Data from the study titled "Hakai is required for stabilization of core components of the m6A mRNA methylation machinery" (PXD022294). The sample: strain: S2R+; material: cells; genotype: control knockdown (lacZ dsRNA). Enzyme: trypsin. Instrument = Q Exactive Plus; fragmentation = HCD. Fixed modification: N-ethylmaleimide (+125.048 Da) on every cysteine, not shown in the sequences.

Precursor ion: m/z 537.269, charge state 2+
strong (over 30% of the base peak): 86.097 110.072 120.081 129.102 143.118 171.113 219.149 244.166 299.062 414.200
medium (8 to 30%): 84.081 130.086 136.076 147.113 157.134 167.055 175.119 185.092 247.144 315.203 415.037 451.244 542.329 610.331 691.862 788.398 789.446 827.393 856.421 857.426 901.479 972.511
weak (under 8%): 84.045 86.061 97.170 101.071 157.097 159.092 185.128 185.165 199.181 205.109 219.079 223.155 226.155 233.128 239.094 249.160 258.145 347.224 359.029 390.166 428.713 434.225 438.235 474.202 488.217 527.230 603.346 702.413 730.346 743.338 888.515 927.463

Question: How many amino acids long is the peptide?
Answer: Peptide length = 8 residues.

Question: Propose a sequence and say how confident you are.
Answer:
- VFPYEYQK (95%)

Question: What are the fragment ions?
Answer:
m/z 84.05: immonium E-H2O
m/z 84.08: immonium K-NH3
m/z 101.07: immonium Q
m/z 120.08: immonium F
m/z 129.10: y1-H2O
m/z 130.09: y1-NH3
m/z 136.08: immonium Y
m/z 147.11: y1
m/z 219.15: a2
m/z 247.14: b2
m/z 258.15: y2-NH3
m/z 390.17: internal-PYE
m/z 414.20: y6^2
m/z 438.24: y3
m/z 730.35: y5
m/z 827.39: y6

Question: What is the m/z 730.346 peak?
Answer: The peak at m/z 730.346 is y5: the last 5 residues (YEYQK), charge 1+.

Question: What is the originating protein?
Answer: Glutamate synthase [NADH] (Glts, M9NFH8), residues 1563 to 1570 (other genes whose proteins hold it: 1).